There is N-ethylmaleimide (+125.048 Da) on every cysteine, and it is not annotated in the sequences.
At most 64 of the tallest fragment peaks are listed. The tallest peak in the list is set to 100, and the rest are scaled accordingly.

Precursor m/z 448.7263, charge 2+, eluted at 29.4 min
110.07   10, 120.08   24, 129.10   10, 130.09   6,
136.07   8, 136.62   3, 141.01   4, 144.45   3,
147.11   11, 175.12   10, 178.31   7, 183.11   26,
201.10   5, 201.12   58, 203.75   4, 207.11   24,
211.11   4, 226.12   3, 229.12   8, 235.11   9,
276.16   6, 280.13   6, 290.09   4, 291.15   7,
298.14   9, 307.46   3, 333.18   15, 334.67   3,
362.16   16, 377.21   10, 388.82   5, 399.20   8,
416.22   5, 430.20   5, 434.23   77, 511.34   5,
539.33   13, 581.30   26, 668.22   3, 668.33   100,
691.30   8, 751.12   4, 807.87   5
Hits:
- EVSFGTTR (confidence 99%)
Modifications: none
Chemical formula: C38H61N11O14
Monoisotopic mass: 895.4399 Da
Precursor mass error: -2.1 ppm
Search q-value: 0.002
Residues whose order the peaks leave open: E1-V2
Labelled peaks: 120.08: imm(F), 175.12: y1, 201.12: a2, 207.11: int. SF-CO, 211.11: b2-H2O, 229.12: b2, 235.11: int. SF, 276.16: y2, 291.15: y5^2, 298.14: b3-H2O, 334.67: y6^2, 377.21: y3, 416.22: y4-H2O, 434.23: y4, 581.30: y5, 668.33: y6

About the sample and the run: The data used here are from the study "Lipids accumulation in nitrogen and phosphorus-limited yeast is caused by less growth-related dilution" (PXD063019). The study's record names Yarrowia lipolytica and Rhodotorula toruloides. The sample: strain: IFO0880; material: cells; method: label-free data-dependent acquisition, Orbitrap Fusion Lumos. Enzyme: trypsin. Method used for fragmentation: HCD.